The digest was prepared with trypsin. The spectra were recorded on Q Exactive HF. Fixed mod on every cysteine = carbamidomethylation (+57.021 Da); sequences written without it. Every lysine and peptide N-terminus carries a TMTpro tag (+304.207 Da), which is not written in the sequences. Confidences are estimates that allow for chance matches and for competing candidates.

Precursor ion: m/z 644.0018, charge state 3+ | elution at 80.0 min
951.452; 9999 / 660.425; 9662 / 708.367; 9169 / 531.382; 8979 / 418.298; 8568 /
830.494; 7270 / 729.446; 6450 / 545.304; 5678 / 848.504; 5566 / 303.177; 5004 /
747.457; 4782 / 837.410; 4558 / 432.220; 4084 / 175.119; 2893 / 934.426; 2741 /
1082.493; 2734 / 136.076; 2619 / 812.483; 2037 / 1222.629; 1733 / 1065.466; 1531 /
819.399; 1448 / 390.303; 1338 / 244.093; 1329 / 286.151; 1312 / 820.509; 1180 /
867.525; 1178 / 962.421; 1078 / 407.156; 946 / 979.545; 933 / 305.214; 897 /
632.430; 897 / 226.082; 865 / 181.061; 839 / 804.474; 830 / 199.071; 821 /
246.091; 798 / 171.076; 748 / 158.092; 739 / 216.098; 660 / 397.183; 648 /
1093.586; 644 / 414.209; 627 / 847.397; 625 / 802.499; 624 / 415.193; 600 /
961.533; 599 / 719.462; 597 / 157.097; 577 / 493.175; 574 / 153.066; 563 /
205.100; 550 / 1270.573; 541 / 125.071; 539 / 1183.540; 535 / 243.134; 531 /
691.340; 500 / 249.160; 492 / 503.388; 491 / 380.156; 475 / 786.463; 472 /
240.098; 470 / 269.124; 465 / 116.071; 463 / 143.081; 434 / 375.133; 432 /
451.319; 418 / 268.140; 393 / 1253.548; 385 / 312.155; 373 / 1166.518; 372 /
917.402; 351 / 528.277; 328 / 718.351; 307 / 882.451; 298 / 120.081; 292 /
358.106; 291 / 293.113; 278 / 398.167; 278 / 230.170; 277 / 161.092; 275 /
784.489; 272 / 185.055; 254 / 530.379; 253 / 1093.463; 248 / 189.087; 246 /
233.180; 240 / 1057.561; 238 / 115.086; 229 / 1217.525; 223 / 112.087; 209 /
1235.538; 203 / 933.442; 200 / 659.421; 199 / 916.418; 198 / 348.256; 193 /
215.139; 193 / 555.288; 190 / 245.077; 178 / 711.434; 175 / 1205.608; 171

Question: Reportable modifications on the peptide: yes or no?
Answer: No modification to report.

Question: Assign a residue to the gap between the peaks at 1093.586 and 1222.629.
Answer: Gap of 129.043 observed, consistent with residue mass 129.043 for glutamate (E).

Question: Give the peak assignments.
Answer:
imm. R-NH3	112.09
imm. Y	136.08
y1-NH3	158.09
int(ST-CO)	161.09
int(ST-H2O)	171.08
y1	175.12
int(ST)	189.09
int(LE-CO)	215.14
int(NE-CO)	216.10
int(NE-H2O)	226.08
int(LE)	243.13
int(NE)	244.09
int(MN)	246.09
y2-NH3	286.15
int(EY)	293.11
y2	303.18
whole tag	305.21
int(MNE)	375.13
a1	390.30
int(NEY)	407.16
y3-H2O	414.21
y3-NH3	415.19
b1	418.30
y3	432.22
a2	503.39
y4-NH3	528.28
b2	531.38
y4	545.30
a3	632.43
b3	660.43
y5-NH3	691.34
y5	708.37
a4	719.46
b4-H2O	729.45
b4	747.46
y6-H2O	819.40
a5	820.51
b5-H2O	830.49
y6	837.41
b5	848.50
y7-H2O	933.44
y7-NH3	934.43
y7	951.45
b6-H2O	961.53
b6	979.55
y8-NH3	1065.47
y8	1082.49
b7	1093.59
y9-NH3	1166.52
y9	1183.54
b8-NH3	1205.61
b8	1222.63
y10-NH3	1253.55
y10	1270.57

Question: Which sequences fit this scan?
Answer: LLESTMNEYIEQR
Posterior probability: 99%

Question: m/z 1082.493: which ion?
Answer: At m/z 1082.493 the ion is y8, which denotes the last 8 residues (MNEYIEQR), charge 1+.

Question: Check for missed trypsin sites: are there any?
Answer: Zero missed sites.

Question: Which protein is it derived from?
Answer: Glutamate receptor 1 (Gria1, P19490), residues 717 to 729; the same sequence is also encoded elsewhere (other genes: 3).